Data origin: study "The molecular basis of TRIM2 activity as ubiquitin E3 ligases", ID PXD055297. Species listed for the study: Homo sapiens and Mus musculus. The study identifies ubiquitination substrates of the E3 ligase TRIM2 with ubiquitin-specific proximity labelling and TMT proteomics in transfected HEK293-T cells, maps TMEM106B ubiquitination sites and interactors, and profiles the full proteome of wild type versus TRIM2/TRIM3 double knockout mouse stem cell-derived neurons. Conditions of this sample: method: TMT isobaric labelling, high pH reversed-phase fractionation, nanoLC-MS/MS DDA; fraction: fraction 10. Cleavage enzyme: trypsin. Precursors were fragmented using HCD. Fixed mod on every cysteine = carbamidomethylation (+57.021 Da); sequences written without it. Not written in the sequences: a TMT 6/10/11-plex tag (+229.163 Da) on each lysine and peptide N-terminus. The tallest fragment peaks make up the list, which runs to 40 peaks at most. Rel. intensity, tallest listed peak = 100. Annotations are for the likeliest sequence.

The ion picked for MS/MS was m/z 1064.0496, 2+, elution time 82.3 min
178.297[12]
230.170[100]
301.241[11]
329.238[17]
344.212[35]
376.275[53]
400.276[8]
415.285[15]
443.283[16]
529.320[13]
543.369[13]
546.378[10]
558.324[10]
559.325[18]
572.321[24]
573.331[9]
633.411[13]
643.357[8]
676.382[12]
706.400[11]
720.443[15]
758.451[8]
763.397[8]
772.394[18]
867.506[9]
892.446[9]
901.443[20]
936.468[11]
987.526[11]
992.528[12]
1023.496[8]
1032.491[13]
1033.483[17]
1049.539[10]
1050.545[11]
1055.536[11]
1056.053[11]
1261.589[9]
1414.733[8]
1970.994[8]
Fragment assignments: 376.275 [y_1 +K]; 546.378 [y_3 +GL]; 633.411 [y_4 +S]; 720.443 [y_5 +S]; 867.506 [y_6 +F]; 892.446 [y_14++]; 344.212 [b_1 +N]; 443.283 [b_2 +V]; 572.321 [b_3 +Q[+0.9840]]; 643.357 [b_4 +A]; 772.394 [b_5 +E]; 901.443 [b_6 +E]; 1032.491 [b_7 +M]; 415.285 [a_2]; 1055.536 [precursor-NH3++]; 230.170 [tag ion]
Interpretation: NVQ[+0.9840]AEEMVEFSSGLK
Confidence: secure
Precursor error: -5.9 ppm
Explained intensity: 58%
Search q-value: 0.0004
Residues the ladder does not order: V8-E9, G13-L14